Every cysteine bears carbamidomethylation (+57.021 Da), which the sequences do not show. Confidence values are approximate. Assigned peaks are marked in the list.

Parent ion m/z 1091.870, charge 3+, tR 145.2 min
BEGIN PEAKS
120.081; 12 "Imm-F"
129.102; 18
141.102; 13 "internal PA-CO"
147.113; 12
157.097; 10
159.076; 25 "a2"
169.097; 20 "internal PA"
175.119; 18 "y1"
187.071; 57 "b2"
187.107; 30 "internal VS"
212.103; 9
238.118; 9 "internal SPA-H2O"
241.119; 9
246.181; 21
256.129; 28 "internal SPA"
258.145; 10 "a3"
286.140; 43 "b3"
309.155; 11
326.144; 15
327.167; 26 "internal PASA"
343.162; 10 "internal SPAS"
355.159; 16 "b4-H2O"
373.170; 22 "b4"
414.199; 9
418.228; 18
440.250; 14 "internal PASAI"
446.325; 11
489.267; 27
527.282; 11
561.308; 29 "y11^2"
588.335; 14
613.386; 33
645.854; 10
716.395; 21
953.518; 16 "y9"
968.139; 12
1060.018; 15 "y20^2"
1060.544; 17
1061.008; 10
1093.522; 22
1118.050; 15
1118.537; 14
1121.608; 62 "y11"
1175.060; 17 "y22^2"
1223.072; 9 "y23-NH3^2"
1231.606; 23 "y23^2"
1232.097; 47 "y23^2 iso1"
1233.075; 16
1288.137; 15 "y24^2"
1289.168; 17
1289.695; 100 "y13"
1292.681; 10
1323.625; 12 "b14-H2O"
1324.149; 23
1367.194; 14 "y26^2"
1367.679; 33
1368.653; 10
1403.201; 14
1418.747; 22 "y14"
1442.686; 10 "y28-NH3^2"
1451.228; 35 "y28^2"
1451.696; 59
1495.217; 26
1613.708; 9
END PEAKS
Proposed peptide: DAVSPASAILDDGEEQEKEPAPAGGFFASIVR
Confidence in the match: 90%
PTMs: none | Molecular formula: C143H221N37O51 | Calculated monoisotopic mass: 3272.5837 Da | Matched intensity: 58% | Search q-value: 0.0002 | Species: Chlorella vulgaris | Neutral mass: 3272.588 Da

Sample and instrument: The material is from Chlorella vulgaris. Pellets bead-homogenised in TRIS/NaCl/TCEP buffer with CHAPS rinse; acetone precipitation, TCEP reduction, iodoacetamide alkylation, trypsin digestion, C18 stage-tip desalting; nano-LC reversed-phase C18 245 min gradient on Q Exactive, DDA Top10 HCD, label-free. Conditions of this sample: material: whole cells; treatment: spark discharge; extract: pellet; time: directly processed. The proteins underwent trypsin digestion. Spectra were recorded on Q Exactive using HCD fragmentation.